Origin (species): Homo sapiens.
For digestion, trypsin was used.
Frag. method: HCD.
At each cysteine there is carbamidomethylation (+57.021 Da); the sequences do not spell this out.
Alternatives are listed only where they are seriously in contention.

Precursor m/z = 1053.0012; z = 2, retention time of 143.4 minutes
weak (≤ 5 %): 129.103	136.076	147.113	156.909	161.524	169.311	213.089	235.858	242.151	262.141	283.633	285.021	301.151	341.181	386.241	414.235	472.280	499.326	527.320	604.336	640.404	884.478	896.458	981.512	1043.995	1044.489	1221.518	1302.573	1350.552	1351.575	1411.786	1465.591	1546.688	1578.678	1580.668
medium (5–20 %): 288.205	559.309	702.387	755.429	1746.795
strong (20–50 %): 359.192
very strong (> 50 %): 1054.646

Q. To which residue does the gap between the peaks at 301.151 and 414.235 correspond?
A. A residue mass of 113.084, that of leucine or isoleucine (L/I), matches the observed gap of 113.084.

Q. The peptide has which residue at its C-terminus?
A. It is lysine (K).

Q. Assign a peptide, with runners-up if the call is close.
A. KGDILLDENCCVESLPDK
Reliability: 99%
Other candidates: none close

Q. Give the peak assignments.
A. y1-H2O (129.103), y1 (147.113), internal PD (213.089), y2 (262.141), b3 (301.151), y3-H2O (341.181), y3 (359.192), a4 (386.241), b4 (414.235), y4 (472.280), a5 (499.326), b5 (527.320), y5 (559.309), b6 (640.404), b7 (755.429), b8 (884.478), precursor-H2O++ (1043.995), precursor-NH3++ (1044.489), y10 (1221.518), y12 (1465.591), b13 (1546.688), y13 (1578.678), b15 (1746.795)

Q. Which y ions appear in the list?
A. y1, y2, y3, y4, y5, y10, y12 and y13.